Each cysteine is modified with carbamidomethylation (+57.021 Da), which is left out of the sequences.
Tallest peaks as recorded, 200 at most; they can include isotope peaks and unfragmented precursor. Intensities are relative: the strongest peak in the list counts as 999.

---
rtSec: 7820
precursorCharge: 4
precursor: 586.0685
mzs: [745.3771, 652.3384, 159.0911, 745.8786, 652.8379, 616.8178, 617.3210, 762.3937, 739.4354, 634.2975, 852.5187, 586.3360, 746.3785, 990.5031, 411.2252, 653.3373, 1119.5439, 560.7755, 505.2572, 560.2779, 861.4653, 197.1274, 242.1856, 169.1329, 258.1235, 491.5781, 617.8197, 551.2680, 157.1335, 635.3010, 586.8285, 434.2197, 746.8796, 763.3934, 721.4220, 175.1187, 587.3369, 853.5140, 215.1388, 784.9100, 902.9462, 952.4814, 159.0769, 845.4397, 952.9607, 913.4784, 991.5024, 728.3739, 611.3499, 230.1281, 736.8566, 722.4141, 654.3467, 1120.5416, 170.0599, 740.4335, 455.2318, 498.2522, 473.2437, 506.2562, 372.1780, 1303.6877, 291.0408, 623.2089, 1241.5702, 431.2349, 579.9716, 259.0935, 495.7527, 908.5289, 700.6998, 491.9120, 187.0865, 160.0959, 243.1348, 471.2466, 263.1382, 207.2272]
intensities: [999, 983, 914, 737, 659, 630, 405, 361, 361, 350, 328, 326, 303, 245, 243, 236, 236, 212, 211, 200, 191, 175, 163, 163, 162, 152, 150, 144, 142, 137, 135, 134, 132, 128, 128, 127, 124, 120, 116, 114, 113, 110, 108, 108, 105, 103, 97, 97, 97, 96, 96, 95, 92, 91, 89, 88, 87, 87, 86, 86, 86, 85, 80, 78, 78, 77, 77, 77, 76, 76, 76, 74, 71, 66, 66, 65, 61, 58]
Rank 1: IKPVVDSLWALEEVKEAMQR (firm)
PTMs: none; Formula: C105H173N27O31S; Calculated mass: 2340.2512 Da; Bond coverage: 16 of 19; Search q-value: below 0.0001; Protein match: Synaptic vesicle membrane protein VAT-1 homolog-like (VAT1L, Q9HCJ6); Protein positions: 347-366; Taxon: Homo sapiens; Neutral mass: 2340.245 Da; Order not shown by the fragments: I1-K2, P3-V4, M18-Q19
Explained peaks: [(159.0911, "immonium W"), (160.0959, "immonium W iso1"), (169.1329, "internal PV-CO"), (175.1187, "y1"), (197.1274, "internal PV"), (215.1388, "internal LE-CO"), (230.1281, "internal WA-CO"), (242.1856, "b2"), (243.1348, "internal LE"), (258.1235, "internal WA"), (259.0935, "internal EE"), (372.1780, "internal LEE"), (411.2252, "internal PVVD"), (431.2349, "y7^2"), (434.2197, "y3"), (471.2466, "internal LEEV"), (495.7527, "y8^2"), (498.2522, "internal PVVDS"), (505.2572, "y4"), (506.2562, "y4 iso1"), (551.2680, "y9-H2O^2"), (560.2779, "y9^2"), (560.7755, "y9^2 iso1"), (616.8178, "y10^2"), (617.3210, "y10^2 iso1"), (617.8197, "y10^2 iso2"), (634.2975, "y5"), (635.3010, "y5 iso1"), (652.3384, "y11^2"), (652.8379, "y11^2 iso1"), (653.3373, "y11^2 iso2"), (700.6998, "y18^3"), (721.4220, "b7-H2O"), (722.4141, "b7-NH3"), (736.8566, "y12-NH3^2"), (739.4354, "b7"), (740.4335, "b7 iso1"), (745.3771, "y12^2"), (745.8786, "y12^2 iso1"), (746.3785, "y12^2 iso2"), (746.8796, "y12^2 iso3"), (762.3937, "y6"), (763.3934, "y6 iso1"), (845.4397, "y14^2"), (852.5187, "b8"), (861.4653, "y7"), (902.9462, "y15^2"), (952.4814, "y16^2"), (990.5031, "y8"), (991.5024, "y8 iso1"), (1119.5439, "y9"), (1120.5416, "y9 iso1")]

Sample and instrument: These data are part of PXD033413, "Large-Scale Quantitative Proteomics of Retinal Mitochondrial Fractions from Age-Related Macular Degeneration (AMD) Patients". The biological source of the sample is Homo sapiens. The proteins were cleaved with trypsin. These spectra were measured on Orbitrap Fusion Lumos.